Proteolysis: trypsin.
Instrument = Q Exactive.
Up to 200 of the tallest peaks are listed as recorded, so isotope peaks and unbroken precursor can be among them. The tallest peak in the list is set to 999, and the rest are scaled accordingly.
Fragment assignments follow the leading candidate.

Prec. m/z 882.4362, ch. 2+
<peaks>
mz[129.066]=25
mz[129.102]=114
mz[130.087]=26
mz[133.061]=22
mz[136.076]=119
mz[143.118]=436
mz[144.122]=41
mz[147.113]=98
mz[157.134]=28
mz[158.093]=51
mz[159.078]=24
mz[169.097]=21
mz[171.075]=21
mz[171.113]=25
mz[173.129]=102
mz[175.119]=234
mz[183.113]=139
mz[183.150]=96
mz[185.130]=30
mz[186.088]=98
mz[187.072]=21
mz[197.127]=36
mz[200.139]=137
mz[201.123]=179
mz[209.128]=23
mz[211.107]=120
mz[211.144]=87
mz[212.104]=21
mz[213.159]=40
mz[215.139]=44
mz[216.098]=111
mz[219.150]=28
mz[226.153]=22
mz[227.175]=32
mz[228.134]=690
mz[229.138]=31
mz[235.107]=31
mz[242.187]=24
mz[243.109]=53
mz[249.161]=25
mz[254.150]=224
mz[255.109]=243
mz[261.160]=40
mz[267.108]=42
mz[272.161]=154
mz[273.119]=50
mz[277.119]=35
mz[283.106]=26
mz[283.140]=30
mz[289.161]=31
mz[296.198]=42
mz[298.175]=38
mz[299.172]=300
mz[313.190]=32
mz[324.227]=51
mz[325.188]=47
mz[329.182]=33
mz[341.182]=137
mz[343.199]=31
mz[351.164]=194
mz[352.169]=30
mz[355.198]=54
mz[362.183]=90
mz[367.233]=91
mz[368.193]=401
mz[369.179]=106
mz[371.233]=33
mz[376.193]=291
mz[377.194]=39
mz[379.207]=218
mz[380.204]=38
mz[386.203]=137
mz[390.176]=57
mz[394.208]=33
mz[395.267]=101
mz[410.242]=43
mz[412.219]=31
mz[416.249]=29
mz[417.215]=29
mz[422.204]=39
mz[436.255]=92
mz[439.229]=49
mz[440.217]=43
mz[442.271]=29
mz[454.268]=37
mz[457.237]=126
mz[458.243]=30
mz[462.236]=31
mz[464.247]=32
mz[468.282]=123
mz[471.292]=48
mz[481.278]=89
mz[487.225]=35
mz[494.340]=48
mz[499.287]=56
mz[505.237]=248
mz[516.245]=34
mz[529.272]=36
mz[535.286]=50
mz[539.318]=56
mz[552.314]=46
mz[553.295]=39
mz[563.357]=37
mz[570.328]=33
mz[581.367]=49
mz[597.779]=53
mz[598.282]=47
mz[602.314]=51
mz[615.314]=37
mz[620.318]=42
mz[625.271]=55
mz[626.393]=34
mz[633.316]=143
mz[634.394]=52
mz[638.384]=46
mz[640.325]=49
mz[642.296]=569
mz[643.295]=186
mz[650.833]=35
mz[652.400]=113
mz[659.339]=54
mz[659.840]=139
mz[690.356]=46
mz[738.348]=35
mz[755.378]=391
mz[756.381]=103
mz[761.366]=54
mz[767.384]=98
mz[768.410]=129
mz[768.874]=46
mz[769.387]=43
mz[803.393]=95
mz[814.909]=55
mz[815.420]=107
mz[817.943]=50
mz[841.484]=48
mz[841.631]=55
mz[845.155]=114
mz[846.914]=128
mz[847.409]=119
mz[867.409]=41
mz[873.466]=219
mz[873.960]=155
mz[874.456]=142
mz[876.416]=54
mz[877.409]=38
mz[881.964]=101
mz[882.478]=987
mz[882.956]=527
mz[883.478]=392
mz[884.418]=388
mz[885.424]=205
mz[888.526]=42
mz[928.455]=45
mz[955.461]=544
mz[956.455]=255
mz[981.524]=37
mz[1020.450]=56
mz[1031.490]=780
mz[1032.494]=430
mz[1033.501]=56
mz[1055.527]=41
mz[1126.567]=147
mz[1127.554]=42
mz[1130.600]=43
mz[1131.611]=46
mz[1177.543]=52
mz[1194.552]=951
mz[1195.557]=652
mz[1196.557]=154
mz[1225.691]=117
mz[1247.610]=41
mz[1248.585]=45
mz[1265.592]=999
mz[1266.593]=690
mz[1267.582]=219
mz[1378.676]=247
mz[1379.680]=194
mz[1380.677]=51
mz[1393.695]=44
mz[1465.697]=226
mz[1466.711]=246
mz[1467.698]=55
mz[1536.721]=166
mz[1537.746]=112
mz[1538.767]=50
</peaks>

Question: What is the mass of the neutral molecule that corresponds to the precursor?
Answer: 1762.858 Da, the result of (m/z minus 1.00728) times 2.

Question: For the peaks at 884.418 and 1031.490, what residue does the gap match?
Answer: The gap amounts to 147.072; the matching residue is phenylalanine (F) at residue mass 147.068.

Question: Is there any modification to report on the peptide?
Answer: No, none.

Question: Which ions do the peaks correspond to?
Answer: 175.119 = y1 +R; 289.161 = y2 +N; 755.378 = y6; 884.418 = y7 +E; 1031.490 = y8 +F; 516.245 = y8(2+); 1194.552 = y9 +Y; 597.779 = y9(2+); 1265.592 = y10 +A; 1378.676 = y11 +L; 1465.697 = y12 +S; 768.874 = y13(2+) +A; 228.134 = b2 +LN; 299.172 = b3 +A; 386.203 = b4 +S; 499.287 = b5 +L; 570.328 = b6 +A; 158.093 = y1-NH3; 211.107 = b2-NH3; 368.193 = b4-H2O; 369.179 = b4-NH3; 481.278 = b5-H2O; 552.314 = b6-H2O; 553.295 = b6-NH3; 200.139 = a2; 471.292 = a5; 157.134 = internal-LA-CO; 159.078 = internal-AS; 173.129 = internal-SL-CO; 183.113 = internal-SL-H2O; 185.130 = internal-LA; 186.088 = internal-NA; 201.123 = internal-SL; 216.098 = internal-TN; 235.107 = internal-AY; 254.150 = internal-ASL-H2O; 255.109 = internal-NAS-H2O; 267.108 = internal-HE; 272.161 = internal-ASL; 273.119 = internal-NAS; 277.119 = internal-FE; 343.199 = internal-ASLA; 136.076 = imm(Y); 229.138 = b2 M+1; 598.282 = y9(2+) M+1; 756.381 = y6 M+1; 885.424 = y7 M+1; 1032.494 = y8 M+1; 1033.501 = y8 M+2; 1195.557 = y9 M+1; 1196.557 = y9 M+2; 1266.593 = y10 M+1; 1379.680 = y11 M+1; 1380.677 = y11 M+2; 1466.711 = y12 M+1

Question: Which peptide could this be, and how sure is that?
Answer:
- LNASLAYFEVHETNR | 99%

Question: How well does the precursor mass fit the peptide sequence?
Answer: The calculated m/z is 882.4392, so the error is -3.4 ppm.

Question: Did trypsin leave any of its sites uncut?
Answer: It has none.

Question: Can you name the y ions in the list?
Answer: y1, y2, y6, y7, y8, y9, y10, y11, y12 and y13.